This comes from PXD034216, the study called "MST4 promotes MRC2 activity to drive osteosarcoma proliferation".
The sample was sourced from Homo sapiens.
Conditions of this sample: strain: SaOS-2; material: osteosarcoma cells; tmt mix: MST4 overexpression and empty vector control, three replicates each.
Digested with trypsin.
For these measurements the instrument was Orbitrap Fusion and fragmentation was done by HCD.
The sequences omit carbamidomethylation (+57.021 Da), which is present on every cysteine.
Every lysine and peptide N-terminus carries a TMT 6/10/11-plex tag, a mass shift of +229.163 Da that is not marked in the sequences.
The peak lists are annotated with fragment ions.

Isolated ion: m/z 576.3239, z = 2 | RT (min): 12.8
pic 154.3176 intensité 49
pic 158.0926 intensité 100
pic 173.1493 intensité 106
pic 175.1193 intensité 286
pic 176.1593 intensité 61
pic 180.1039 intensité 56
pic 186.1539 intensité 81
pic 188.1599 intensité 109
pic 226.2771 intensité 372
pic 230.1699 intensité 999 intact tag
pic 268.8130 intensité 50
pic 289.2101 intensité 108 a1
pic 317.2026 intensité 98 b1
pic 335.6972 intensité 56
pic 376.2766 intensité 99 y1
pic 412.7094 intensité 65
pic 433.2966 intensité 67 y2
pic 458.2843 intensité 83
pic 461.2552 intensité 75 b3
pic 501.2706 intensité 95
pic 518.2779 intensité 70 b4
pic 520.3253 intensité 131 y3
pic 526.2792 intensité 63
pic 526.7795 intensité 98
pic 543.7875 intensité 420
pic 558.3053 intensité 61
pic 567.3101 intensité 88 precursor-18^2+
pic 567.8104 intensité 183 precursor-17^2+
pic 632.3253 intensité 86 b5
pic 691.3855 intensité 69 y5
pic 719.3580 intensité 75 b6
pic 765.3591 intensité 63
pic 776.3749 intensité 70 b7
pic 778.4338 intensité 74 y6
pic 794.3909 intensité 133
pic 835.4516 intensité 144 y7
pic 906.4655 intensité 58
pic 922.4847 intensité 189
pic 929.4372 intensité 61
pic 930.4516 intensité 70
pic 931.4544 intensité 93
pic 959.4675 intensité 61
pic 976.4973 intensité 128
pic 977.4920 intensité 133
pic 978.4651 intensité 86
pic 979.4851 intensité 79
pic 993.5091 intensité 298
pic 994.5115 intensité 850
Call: SGSGNSGK, probability 99%
Backbone bonds with an ion: 7 of 7; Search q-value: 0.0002; From protein: ATP-dependent clpX-like chaperone, mitochondrial (CLPX, O76031); Species: Homo sapiens